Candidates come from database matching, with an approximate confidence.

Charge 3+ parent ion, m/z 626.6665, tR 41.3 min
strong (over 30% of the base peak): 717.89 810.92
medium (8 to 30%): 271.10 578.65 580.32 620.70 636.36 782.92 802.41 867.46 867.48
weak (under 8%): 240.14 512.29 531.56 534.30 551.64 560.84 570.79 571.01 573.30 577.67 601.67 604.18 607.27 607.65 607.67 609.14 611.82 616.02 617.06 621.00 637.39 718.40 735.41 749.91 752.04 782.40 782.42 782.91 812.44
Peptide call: GSLGEYLFERLTLKHD
Assignment confidence: very likely
Other contenders: none in contention
Mods: none | Chemical formula: C85H132N22O26 | Theoretical neutral mass: 1876.9683 Da | Mass error: +5.0 ppm | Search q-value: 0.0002 | Measured neutral mass: 1876.978 Da | Order taken from the database: G1-S2, L7-T12, L13-K14, H15-D16
Interpreted peaks: 271.10 -> y2 | 512.29 -> y4 | 636.36 -> y10^2+ | 717.89 -> y11^2+ | 782.42 -> y12^2+ | 810.92 -> y13^2+ | 867.46 -> y14^2+ | 578.65 -> y14^3+ | 607.27 -> b6 | 802.41 -> y13-17^2+ | 240.14 -> b3-18 | 621.00 -> precursor-17^3+ | 782.92 -> y12^2+ 13C

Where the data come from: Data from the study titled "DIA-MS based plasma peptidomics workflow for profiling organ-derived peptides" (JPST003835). The sample material stems from Mus musculus. Recorded for this sample: material: liver; extract: endogenous peptide extract. Keep in mind that nobody digested this sample with a protease before measuring it. Acquisition was done on timsTOF HT.